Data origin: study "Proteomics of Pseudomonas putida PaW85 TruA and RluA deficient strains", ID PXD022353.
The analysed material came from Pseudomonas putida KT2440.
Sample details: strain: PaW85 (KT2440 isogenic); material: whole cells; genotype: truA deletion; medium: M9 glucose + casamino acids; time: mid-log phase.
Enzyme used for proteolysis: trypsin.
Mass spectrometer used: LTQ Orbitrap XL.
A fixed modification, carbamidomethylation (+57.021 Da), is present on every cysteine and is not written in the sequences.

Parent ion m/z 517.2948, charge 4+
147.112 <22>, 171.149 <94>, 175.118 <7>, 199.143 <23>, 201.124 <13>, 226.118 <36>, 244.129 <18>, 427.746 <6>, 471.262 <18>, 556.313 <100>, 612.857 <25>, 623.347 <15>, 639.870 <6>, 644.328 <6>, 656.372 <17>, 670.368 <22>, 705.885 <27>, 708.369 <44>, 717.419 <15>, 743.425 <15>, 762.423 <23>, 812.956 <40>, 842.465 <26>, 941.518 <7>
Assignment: VVDKTLADLGLSHTGNVAKK
Assignment confidence: confident
PTMs: none | Formula: C90H156N26O29 | Calculated monoisotopic mass: 2065.1532 Da | Share of listed intensity explained: 82% | Source protein: Phosphate-binding protein (PP_5329, Q88C54) | Stretches of unproven order: D3-K4, G10-L11, T14-K19
Fragment annotation: 147.112 (y1), 171.149 (a2), 199.143 (b2), 201.124 (int. LS), 244.129 (int. DK), 427.746 (y8 2+), 471.262 (y9 2+), 556.313 (y11 2+), 612.857 (y12 2+), 623.347 (y18 3+), 656.372 (y19 3+), 670.368 (y13 2+), 705.885 (y14 2+), 717.419 (y7), 762.423 (y15 2+), 812.956 (y16 2+), 842.465 (b8), 941.518 (y9)